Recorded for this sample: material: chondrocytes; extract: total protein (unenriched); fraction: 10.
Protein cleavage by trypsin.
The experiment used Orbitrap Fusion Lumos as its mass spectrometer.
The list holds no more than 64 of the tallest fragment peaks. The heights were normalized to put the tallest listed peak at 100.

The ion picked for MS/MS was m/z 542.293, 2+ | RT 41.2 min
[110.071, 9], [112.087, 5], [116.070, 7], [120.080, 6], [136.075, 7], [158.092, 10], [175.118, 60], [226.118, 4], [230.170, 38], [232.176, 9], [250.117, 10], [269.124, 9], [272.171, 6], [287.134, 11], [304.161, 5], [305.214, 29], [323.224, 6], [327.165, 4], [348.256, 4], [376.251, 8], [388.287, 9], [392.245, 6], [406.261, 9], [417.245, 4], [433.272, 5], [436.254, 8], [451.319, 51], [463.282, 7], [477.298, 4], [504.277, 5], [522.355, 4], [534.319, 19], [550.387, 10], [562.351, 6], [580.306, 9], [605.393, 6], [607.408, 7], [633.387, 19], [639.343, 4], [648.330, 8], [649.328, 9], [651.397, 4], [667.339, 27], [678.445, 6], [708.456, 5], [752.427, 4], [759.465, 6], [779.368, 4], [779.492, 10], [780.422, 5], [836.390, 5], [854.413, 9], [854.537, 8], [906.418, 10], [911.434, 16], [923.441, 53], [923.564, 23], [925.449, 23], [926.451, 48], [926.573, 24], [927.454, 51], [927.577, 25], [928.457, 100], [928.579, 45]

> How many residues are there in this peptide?
The peptide is 7 residues long.

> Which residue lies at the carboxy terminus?
Arginine, i.e. R.

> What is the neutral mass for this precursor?
The expression (m/z − 1.00728) × 2 evaluates to 1082.571 Da.

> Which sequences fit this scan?
1. [TMTpro]-MGSSIER (confidence 95%)

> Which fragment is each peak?
  175.118 y1
  305.214 intact tag
  667.339 b4
  287.134 y2-NH3
  158.092 y1-NH3
  580.306 b3
  649.328 b4-H2O
  648.330 y6
  436.254 b1
  304.161 y2
  780.422 b5
  112.087 R-NH3 immonium
  504.277 y4
  417.245 y3
  639.343 a4
  752.427 a5

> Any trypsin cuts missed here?
Count: 0.

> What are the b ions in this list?
b1, b3, b4 and b5.